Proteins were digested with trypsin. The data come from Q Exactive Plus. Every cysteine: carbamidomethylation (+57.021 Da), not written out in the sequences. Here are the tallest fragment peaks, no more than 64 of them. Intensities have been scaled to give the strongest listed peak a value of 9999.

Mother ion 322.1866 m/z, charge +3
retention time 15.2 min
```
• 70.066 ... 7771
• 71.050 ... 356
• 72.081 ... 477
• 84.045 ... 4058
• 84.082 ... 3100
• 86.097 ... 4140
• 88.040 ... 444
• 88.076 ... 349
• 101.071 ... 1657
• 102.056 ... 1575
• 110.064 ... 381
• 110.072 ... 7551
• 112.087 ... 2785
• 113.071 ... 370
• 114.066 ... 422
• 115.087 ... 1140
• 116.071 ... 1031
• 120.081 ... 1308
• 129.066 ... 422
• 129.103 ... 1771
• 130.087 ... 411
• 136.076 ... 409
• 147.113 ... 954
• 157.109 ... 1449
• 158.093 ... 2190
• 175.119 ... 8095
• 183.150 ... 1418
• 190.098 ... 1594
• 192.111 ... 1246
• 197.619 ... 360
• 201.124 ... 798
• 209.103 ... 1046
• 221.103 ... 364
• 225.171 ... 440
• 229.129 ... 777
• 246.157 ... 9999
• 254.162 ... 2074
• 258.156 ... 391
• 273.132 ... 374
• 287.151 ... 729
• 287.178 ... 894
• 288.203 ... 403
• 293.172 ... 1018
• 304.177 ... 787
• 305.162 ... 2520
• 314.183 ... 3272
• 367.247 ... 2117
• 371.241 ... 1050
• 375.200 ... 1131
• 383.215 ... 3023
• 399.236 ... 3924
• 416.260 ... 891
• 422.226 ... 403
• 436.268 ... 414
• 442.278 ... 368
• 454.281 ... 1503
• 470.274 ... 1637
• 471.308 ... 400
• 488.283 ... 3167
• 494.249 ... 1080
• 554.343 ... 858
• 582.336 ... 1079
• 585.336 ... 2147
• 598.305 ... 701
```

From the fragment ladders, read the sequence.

Charge 3+ and m/z 322.1866 put the neutral mass of the precursor at 963.538 Da.

In the y series, reading runs from the C-terminus and begins at water plus a proton (19.018):
y1 175.119: +156.101 = R
y2 246.157: +71.038 = A
y3 383.215: +137.058 = H
y5 598.305: +215.090 = tentatively N + T, or Q + S, order unknown
Going from the last y ion to the whole peptide (MH+): 366.24 = residues not identified by this step

b series, N-terminal end first, starting from the mass of a proton (1.007):
b2 254.162: +253.155 = tentatively P + R, order unknown
b3 367.247: +113.085 = L/I
b4 454.281: +87.034 = S
b5 582.336: +128.055 = Q
Gap between the last b ion and the whole peptide (MH+, less water): 364.20 = residues not identified by this step

Reading, N- to C-terminus: <253.155>LSQHAR (unresolved stretches are given as masses). L stands for leucine or isoleucine, which have the same mass.

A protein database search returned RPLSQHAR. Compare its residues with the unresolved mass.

RP accounts for the 253.155 gap (calc. 253.154).
Total: 963.536 Da calculated, 963.538 Da from the precursor.

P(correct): 99%
Labelled peaks:
mz,ion
70.066,Imm-P
84.045,Imm-Q-NH3
86.097,Imm-L/I
101.071,Imm-Q
110.072,Imm-H
112.087,Imm-R-NH3
157.109,y1-H2O
158.093,y1-NH3
175.119,y1
192.111,y3++
201.124,int(LS)
209.103,int(HA)
229.129,y2-NH3
246.157,y2
254.162,b2
367.247,b3
383.215,y3
436.268,b4-H2O
454.281,b4
494.249,y4-NH3
554.343,a5
582.336,b5
598.305,y5